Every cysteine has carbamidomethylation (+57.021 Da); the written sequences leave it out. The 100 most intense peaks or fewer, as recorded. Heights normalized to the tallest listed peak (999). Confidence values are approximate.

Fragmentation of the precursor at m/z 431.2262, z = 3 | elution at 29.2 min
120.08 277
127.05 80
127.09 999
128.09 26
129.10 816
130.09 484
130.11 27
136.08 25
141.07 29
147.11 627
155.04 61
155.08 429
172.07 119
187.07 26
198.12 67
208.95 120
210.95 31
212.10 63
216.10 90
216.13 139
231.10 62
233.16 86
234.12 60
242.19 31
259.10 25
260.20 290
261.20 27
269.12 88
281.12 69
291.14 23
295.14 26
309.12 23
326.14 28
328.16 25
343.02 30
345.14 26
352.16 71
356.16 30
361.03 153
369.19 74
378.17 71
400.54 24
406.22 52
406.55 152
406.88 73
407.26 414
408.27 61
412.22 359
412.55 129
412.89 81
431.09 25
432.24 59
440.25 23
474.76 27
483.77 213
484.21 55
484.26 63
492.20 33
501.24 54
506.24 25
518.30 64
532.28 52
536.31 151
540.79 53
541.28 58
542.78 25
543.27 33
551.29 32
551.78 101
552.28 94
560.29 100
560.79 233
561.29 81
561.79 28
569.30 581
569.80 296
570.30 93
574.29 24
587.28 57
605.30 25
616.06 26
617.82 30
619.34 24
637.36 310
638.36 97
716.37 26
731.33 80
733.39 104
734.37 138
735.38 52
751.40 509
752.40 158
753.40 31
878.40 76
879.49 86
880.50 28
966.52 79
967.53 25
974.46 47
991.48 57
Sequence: GPGNSKNTEFLK (confident)
Elemental formula: C56H90N16O19
Mass error: -0.0 ppm
Backbone bonds with an ion: 11 of 11
Protein: Factor associated with metabolism and energy (CCDC198, Q9NVL8)
Protein positions: 217-228
Taxon: Homo sapiens
Observed mass: 1290.657 Da
Peak labels:
127.09	a2
129.10	y1-H2O
147.11	y1
569.30	y10++
751.40	y6
130.09	y1-NH3
155.08	b2
407.26	y3
412.22	y11+++
637.36	y5
569.80	y10++ isotope
260.20	y2
120.08	imm F
560.79	y10-NH3++
483.77	y8++
752.40	y6 isotope
536.31	y4
216.13	SK internal
734.37	y6-NH3
412.55	y11+++ isotope
172.07	GN internal
733.39	y6-H2O
560.29	y10-H2O++
638.36	y5 isotope
570.30	y10++ 2nd isotope
216.10	NT internal
269.12	PGN internal
879.49	y7
561.29	y10-NH3++ isotope
412.89	y11+++ 2nd isotope
966.52	y8
378.17	TEF internal
198.12	SK-H2O internal
518.30	y4-H2O
484.26	y8++ isotope
212.10	b3
231.10	TE internal
408.27	y3 isotope
540.79	y9++
735.38	y6-NH3 isotope
532.28	y9-NH3++
753.40	y6 2nd isotope
242.19	y2-H2O
617.82	y11++
356.16	PGNS internal
561.79	y10-NH3++ 2nd isotope
326.14	b4
880.50	y7 isotope
474.76	y8-H2O++
261.20	y2 isotope
130.11	y1-H2O isotope
128.09	a2 isotope
345.14	NTE internal
259.10	GNS internal
967.53	y8 isotope
328.16	b7++
619.34	y5-H2O
440.25	y7++
309.12	b4-NH3

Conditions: The sample is from Homo sapiens. Proteins were subjected to digestion with trypsin. For these spectra the fragmentation method was HCD.